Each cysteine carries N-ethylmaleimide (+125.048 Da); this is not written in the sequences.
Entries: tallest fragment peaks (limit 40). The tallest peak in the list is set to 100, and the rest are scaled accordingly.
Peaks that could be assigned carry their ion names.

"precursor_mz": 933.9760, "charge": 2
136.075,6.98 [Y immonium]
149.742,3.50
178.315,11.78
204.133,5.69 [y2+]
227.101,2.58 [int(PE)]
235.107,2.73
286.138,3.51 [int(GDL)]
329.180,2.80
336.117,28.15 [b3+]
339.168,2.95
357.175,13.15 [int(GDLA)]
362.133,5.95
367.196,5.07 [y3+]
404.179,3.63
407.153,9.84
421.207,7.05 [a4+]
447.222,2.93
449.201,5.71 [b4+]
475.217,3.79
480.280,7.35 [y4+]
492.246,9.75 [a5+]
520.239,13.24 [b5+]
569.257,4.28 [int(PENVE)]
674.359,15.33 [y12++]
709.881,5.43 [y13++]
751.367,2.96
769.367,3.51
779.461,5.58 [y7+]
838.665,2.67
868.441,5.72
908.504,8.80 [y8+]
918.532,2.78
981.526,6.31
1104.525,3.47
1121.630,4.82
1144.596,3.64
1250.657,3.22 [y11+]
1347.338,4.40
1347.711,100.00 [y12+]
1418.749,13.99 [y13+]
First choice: YGDLAPENVESLVLYGK (99%)
Modified residues: none | Formula: C85H131N19O28 | Explained intensity: 75% | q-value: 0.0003

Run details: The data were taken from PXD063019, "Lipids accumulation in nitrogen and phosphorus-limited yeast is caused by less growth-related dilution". The study's record names Yarrowia lipolytica and Rhodotorula toruloides. Sample details: strain: IFO0880; material: cells; method: label-free data-dependent acquisition, Orbitrap Fusion Lumos. The enzyme used for digestion was trypsin. Precursors were fragmented using HCD.